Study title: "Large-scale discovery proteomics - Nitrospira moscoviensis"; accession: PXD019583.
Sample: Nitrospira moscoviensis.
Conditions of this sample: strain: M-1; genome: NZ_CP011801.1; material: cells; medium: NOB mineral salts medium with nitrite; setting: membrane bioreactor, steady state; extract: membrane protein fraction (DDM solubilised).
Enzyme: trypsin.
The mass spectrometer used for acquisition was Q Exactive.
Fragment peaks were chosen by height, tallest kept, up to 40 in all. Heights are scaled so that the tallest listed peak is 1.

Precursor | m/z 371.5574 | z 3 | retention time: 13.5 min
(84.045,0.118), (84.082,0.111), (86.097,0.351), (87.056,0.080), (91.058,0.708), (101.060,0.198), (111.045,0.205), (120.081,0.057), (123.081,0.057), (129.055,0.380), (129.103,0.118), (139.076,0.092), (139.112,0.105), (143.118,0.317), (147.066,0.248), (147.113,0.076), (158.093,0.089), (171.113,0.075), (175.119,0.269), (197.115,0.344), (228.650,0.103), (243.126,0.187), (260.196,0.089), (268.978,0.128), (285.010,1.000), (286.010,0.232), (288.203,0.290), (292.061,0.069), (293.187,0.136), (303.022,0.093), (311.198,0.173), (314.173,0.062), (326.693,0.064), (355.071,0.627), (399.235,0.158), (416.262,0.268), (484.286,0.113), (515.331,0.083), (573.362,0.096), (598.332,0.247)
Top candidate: VRDLNVQIR (confidence 99%)
Mods: none; Elemental formula: C47H85N17O14; Calculated monoisotopic mass: 1111.6462 Da; Bond coverage: 5 of 8; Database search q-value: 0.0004; Order taken from the database: V1-L4
Identified fragments: Q-NH3 immonium 84.045 | L/I immonium 86.097 | N immonium 87.056 | y1-NH3 158.093 | y1 175.119 | y2 288.203 | y3-NH3 399.235 | y3 416.262 | b4 484.286 | y4 515.331 | b5 598.332